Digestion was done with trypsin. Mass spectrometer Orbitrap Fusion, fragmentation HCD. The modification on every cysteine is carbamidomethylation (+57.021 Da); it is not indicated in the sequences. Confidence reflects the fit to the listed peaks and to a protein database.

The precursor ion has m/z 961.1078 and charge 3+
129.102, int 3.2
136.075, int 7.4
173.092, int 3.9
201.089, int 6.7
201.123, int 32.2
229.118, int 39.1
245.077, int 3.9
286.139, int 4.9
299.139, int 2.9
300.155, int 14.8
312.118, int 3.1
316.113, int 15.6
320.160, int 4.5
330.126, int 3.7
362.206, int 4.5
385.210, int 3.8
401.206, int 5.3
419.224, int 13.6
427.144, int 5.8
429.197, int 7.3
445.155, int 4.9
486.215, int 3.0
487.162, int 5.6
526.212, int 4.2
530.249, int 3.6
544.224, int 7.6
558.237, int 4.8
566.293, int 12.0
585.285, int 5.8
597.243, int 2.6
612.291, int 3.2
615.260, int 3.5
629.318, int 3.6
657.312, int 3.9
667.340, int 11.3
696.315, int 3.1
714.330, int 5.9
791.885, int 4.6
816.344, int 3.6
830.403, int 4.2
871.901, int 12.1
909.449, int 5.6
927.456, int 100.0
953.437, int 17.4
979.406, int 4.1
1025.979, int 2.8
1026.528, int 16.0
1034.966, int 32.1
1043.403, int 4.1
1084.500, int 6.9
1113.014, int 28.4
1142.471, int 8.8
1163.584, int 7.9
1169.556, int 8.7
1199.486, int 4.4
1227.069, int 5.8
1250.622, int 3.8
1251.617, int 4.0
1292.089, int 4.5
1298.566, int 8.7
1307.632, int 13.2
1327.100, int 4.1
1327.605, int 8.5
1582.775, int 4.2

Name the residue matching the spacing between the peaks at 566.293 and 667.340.
The gap equals 101.047 and corresponds to threonine (T), which has a residue mass of 101.048.

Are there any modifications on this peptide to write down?
Negative.

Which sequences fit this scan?
VEAEDLGVYYCFQGSHVPYTFGGGTK
Confidence in the match: 0.99

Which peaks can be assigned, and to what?
927.456 (y9) | 229.118 (b2) | 201.123 (a2) | 1034.966 (y18^2) | 1113.014 (y20^2) | 953.437 (y17^2) | 1026.528 (y10) | 316.113 (int(AED)) | 300.155 (b3) | 419.224 (y5) | 1307.632 (y13) | 871.901 (y16^2) | 566.293 (y6) | 667.340 (y7) | 1169.556 (y21^2) | 1327.605 (y24^2 M+1) | 1163.584 (y11) | 544.224 (b5) | 136.075 (immonium Y) | 429.197 (b4) | 1084.500 (y19^2) | 201.089 (int(EA)) | 714.330 (b7) | 1227.069 (y22^2) | 909.449 (y9-18) | 487.162 (int(YYC)) | 401.206 (a4) | 445.155 (int(EAED)) | 286.139 (int(DLG)) | 791.885 (y15^2) | 362.206 (y4) | 320.160 (int(GVY)) | 526.212 (b5-18) | 1582.775 (y15) | 830.403 (y8) | 1327.100 (y24^2) | 1251.617 (y12 M+1) | 657.312 (b6) | 173.092 (y4-17^2) | 245.077 (int(ED)) | 1250.622 (y12) | 385.210 (int(DLGV)) | 629.318 (a6) | 129.102 (y1-18) | 696.315 (b7-18)

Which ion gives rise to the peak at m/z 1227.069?
At m/z 1227.069: y22^2, corresponding to the last 22 residues (DLGVYYCFQGSHVPYTFGGGTK), charge 2+.

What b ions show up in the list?
b2, b3, b4, b5, b6 and b7.